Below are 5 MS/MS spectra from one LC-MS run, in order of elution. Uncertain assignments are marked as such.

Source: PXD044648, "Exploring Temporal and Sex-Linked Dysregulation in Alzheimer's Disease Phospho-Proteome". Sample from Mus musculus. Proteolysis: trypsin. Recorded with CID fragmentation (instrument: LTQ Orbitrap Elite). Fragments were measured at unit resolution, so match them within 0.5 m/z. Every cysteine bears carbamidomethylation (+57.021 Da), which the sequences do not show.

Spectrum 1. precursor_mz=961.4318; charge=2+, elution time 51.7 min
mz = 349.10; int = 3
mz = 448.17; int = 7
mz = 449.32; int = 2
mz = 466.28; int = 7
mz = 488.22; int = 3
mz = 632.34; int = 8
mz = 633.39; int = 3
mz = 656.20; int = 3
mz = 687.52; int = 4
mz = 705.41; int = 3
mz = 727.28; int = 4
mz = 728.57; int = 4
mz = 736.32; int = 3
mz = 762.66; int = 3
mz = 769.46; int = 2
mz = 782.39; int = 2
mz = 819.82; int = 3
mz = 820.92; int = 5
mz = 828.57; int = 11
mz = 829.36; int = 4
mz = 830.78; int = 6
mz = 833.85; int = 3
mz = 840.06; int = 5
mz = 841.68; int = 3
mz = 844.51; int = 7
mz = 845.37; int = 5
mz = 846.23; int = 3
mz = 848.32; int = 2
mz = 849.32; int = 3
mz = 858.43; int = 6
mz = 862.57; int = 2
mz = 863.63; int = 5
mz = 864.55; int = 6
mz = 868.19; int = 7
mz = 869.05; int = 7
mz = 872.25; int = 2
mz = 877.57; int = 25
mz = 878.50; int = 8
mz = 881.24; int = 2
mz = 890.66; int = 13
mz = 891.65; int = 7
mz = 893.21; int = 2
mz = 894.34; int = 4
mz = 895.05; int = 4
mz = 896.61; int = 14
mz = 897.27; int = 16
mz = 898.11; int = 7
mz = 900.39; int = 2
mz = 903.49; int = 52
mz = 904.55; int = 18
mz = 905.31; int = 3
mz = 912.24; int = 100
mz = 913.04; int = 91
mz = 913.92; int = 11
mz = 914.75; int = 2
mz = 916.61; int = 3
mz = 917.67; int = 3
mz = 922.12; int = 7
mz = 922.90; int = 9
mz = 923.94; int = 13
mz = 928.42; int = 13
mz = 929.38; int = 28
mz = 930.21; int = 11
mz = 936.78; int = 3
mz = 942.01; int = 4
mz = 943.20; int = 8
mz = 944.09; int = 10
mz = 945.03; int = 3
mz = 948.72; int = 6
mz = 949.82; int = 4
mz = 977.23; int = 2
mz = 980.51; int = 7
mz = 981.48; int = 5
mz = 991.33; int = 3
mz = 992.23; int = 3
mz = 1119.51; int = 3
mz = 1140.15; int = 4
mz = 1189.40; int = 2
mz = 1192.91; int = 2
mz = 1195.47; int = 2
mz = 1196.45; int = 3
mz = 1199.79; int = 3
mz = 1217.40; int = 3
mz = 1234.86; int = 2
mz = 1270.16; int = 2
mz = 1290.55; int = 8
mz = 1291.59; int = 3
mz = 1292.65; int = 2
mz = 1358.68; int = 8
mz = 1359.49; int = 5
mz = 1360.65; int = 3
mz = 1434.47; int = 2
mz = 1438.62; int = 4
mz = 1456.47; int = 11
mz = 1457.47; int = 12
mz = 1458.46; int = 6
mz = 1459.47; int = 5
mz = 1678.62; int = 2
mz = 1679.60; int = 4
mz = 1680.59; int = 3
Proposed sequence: unidentified
Precursor neutral mass: 1920.849 Da

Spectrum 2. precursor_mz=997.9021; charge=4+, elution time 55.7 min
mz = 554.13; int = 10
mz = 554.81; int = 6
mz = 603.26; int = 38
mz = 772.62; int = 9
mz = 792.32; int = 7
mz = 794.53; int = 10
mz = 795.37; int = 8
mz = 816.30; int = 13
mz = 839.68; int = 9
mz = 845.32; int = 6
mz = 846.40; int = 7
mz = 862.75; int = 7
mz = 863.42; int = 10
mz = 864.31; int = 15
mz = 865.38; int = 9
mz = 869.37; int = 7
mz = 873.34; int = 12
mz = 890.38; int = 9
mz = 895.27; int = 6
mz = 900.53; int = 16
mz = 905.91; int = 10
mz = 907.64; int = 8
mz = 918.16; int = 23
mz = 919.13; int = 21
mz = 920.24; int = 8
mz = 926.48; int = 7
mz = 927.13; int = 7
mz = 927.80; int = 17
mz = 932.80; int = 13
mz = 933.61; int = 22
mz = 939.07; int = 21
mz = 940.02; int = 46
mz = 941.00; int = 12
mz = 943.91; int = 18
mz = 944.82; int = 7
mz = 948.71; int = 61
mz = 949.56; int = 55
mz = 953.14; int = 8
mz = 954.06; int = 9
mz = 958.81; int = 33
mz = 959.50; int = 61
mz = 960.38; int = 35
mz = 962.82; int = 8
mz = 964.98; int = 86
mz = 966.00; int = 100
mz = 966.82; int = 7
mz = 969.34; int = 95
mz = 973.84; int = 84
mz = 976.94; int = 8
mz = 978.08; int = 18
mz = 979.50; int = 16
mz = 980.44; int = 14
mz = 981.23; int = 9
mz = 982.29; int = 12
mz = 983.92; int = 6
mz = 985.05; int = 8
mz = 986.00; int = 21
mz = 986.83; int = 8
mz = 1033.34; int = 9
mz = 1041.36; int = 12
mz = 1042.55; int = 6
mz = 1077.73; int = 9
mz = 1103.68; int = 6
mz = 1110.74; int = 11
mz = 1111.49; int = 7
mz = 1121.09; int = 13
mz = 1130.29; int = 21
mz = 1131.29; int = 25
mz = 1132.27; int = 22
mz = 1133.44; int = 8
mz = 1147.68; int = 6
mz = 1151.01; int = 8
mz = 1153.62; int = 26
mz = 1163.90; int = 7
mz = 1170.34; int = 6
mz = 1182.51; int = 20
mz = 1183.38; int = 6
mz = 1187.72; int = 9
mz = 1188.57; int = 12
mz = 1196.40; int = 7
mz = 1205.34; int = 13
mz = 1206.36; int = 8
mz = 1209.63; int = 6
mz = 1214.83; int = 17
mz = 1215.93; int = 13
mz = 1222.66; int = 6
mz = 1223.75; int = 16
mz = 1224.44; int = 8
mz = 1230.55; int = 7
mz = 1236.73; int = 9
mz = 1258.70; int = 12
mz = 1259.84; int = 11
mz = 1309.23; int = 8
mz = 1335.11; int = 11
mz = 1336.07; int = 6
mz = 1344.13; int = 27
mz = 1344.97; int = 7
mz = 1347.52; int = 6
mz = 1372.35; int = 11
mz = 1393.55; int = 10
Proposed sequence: DDQNPHS(ph)SNICNISCDKFLDDDLT(ph)DDIM(ox)CVKK
Assignment confidence: 20%
Alternative assignments: DDQNPHSS(ph)NICNISCDKFLDDDLT(ph)DDIM(ox)CVKK, probability 20%; DDQNPHSSNICNIS(ph)CDKFLDDDLT(ph)DDIM(ox)CVKK, probability 10%; anything else, probability 50%
Precursor neutral mass: 3987.579 Da
Matched peaks for the first candidate: 603.26 -> y9++; 794.53 -> y6+; 862.75 -> b15-H3PO4++; 969.34 -> b16++; 973.84 -> p-H3PO4++++; 1170.34 -> b10-H2O+; 1188.57 -> b10+ or y9-NH3+

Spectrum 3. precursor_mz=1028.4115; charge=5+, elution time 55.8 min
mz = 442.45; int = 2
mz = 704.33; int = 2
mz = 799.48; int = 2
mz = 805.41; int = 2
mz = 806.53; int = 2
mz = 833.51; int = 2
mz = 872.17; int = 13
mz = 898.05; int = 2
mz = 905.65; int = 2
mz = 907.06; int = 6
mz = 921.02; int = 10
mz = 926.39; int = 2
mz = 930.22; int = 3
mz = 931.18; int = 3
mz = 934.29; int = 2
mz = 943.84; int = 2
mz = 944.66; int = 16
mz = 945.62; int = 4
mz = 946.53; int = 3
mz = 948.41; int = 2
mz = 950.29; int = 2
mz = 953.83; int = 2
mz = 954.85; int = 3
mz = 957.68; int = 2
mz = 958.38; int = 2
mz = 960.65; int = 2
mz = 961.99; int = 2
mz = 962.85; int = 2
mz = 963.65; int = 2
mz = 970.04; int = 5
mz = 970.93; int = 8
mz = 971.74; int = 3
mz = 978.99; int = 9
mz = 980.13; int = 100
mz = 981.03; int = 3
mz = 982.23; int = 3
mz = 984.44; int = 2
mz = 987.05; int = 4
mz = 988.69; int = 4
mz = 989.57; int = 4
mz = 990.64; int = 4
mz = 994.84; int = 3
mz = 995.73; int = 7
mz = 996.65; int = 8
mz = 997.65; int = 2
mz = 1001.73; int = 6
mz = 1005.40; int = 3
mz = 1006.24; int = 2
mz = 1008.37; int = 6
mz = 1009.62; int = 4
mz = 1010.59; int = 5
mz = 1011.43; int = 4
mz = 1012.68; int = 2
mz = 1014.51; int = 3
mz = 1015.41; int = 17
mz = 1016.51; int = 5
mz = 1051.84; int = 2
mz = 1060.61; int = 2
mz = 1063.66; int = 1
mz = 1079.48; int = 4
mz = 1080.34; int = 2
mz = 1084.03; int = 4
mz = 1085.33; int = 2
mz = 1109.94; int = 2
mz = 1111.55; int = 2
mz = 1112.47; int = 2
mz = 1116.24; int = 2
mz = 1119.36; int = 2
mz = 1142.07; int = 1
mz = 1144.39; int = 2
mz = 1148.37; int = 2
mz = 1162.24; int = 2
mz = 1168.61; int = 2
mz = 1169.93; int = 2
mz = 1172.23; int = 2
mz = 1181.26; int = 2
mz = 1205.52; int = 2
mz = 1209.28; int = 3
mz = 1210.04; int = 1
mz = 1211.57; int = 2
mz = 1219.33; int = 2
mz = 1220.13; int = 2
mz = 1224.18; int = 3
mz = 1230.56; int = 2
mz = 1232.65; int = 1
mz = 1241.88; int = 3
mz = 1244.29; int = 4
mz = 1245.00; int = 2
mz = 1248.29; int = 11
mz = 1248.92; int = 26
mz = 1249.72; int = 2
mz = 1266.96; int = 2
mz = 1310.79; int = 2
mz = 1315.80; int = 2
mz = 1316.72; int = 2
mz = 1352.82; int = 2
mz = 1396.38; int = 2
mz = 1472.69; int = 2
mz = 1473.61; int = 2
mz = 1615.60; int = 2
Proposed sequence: unassigned
Precursor neutral mass: 5137.021 Da

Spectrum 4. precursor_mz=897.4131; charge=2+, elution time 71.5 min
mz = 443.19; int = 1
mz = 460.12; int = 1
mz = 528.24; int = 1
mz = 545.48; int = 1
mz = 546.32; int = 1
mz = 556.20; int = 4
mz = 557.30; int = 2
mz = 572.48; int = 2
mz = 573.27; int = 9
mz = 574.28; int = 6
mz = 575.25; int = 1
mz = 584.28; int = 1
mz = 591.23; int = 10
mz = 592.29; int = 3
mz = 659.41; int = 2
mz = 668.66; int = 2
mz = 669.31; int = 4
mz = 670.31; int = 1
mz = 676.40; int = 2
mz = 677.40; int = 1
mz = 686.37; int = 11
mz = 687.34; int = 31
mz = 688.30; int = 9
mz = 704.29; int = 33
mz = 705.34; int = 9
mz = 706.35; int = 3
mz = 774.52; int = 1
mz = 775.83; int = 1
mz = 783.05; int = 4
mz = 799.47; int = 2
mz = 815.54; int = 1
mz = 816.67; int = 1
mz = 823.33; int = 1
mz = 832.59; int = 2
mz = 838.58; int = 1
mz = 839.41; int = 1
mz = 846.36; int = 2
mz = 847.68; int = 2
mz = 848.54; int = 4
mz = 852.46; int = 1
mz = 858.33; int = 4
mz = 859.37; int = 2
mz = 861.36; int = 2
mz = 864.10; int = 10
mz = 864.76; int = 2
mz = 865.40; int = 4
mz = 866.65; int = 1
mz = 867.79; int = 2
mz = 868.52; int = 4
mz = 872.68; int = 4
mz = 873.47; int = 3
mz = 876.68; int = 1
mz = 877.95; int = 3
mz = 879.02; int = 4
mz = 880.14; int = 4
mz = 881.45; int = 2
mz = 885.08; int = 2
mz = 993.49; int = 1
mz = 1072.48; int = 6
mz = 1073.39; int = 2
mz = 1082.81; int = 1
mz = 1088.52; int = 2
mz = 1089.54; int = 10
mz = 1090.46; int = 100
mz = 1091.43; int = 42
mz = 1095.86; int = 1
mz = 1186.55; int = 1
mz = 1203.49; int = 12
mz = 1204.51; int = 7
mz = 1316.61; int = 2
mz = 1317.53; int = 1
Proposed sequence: QT(ph)CLKT(ph)VVLLTDDK
Assignment confidence: 45%
Alternative assignments: anything else, probability 55%
Precursor neutral mass: 1792.812 Da
Matched peaks: 573.27 -> y5-H2O+; 591.23 -> y5+; 592.29 -> y5+ isotope; 686.37 -> y6-H2O+; 687.34 -> y6-NH3+; 688.30 -> y6-NH3+ isotope; 704.29 -> y6+; 705.34 -> y6+ isotope; 864.10 -> a6+; 1072.48 -> b8-H2O+; 1090.46 -> b8+; 1091.43 -> b8+ isotope; 1203.49 -> b9+; 1204.51 -> b9+ isotope

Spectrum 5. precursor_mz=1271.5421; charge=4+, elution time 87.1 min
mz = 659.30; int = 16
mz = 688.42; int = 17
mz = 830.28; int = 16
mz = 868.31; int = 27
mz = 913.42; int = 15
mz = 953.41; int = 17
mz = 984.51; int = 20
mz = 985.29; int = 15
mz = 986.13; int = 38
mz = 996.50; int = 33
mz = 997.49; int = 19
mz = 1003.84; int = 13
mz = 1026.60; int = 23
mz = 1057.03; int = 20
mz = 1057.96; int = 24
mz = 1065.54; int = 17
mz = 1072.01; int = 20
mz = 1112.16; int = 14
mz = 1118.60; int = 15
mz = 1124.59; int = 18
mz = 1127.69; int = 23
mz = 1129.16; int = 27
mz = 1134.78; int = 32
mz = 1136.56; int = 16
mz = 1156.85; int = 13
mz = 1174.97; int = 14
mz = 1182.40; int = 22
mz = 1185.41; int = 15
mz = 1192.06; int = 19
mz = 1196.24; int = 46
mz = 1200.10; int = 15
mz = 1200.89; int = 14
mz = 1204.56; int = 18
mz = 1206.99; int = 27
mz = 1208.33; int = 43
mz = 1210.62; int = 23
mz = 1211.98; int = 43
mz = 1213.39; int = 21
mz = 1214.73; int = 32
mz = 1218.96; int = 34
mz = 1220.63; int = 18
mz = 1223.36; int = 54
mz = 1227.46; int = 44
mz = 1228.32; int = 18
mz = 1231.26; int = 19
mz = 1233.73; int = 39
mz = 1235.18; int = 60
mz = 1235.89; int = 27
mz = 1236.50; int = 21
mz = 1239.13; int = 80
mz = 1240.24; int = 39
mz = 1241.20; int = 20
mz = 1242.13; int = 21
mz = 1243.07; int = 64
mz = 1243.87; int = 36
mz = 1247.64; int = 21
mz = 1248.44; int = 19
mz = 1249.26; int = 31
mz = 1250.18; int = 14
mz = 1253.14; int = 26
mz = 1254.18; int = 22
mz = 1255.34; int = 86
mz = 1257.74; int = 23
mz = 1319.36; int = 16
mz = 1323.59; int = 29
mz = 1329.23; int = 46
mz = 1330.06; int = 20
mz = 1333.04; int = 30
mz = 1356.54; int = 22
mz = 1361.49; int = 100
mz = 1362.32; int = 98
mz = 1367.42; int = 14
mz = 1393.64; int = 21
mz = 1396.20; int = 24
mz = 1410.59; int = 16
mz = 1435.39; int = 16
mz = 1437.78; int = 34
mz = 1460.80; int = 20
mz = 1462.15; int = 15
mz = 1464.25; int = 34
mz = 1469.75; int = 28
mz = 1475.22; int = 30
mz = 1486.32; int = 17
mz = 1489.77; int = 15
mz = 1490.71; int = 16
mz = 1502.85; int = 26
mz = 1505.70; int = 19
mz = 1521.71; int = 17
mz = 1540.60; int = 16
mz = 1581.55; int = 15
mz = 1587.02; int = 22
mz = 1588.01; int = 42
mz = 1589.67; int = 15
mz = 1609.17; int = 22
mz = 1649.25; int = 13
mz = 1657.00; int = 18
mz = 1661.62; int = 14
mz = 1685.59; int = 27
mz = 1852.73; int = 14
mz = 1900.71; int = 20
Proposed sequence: unassigned
Precursor neutral mass: 5082.139 Da